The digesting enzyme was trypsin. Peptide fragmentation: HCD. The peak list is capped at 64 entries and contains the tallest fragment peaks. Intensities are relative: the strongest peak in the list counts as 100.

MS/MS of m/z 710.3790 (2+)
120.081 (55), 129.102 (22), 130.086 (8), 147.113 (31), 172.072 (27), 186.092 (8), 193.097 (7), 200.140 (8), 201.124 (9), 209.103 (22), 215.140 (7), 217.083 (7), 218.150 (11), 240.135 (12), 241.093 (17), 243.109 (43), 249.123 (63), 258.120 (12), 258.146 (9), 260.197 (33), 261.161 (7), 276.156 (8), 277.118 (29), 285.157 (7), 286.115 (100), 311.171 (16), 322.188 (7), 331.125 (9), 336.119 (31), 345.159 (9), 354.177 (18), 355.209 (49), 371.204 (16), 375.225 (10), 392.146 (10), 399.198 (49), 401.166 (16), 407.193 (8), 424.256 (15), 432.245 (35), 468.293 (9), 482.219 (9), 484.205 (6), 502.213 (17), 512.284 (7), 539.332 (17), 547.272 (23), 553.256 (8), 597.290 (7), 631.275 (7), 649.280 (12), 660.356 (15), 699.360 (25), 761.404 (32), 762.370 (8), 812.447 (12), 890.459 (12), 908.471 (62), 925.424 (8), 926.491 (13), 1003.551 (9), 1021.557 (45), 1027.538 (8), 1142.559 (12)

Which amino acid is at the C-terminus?
That is lysine (K).

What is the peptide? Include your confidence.
1. (carb)-AGNILFTLDGDIK [0.99]

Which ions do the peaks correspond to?
* 120.081 = immonium F
* 129.102 = y1-18
* 130.086 = y1-17
* 147.113 = y1
* 172.072 = b2
* 215.140 = internal TL
* 249.123 = internal FT
* 258.120 = a3
* 260.197 = y2
* 261.161 = internal LF
* 285.157 = internal GNI
* 286.115 = b3
* 371.204 = a4
* 375.225 = y3
* 399.198 = b4
* 401.166 = internal LDGD
* 432.245 = y4
* 512.284 = b5
* 547.272 = y5
* 660.356 = y6
* 761.404 = y7
* 890.459 = y8-18
* 908.471 = y8
* 1003.551 = y9-18
* 1021.557 = y9

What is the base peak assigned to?
What appears at m/z 286.115 is b3, namely the first 3 residues (AGN), charge 1+.